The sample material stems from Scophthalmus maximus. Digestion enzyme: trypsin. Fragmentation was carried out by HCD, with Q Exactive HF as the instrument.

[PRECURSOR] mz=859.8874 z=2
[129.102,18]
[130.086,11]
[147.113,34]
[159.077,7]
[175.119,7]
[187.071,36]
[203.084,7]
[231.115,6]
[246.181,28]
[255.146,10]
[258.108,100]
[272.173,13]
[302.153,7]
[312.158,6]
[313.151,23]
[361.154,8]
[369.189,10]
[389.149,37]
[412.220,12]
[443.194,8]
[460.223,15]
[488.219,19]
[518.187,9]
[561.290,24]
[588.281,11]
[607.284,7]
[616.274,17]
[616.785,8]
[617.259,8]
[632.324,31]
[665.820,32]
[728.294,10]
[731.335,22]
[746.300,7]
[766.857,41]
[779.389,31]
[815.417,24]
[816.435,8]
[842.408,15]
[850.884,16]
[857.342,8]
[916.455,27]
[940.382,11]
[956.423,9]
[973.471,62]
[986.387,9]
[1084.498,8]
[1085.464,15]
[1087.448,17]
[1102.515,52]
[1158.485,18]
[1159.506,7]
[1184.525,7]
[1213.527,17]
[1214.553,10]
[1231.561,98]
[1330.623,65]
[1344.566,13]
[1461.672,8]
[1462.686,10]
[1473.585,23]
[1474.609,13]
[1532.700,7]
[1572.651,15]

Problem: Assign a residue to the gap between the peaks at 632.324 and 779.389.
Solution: The interval measures 147.065 and matches phenylalanine (F), residue mass 147.068.

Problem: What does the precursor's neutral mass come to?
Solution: 1717.760 Da, which is the difference m/z − 1.00728 multiplied by 2.

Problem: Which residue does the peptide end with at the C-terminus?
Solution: Lysine, written K.

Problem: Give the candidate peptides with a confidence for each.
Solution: GEAMVEEGHFAGEEVK
P(correct): 0.99
Could also be: -

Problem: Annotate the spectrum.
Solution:
147.113,y1
246.181,y2
561.290,y5
632.324,y6
779.389,y7
916.455,y8
973.471,y9
1102.515,y10
1231.561,y11
616.274,y11++
1330.623,y12
665.820,y12++
1461.672,y13
731.335,y13++
1532.700,y14
766.857,y14++
187.071,b2
258.108,b3
389.149,b4
488.219,b5
617.259,b6
746.300,b7
940.382,b9
1087.448,b10
1158.485,b11
1344.566,b13
1473.585,b14
1572.651,b15
129.102,y1-H2O
130.086,y1-NH3
1084.498,y10-H2O
607.284,y11-H2O++
728.294,b7-H2O
159.077,a2
361.154,a4
460.223,a5
850.884,prec-H2O++
203.084,AM internal
231.115,MV internal
302.153,AMV internal
1462.686,y13 iso1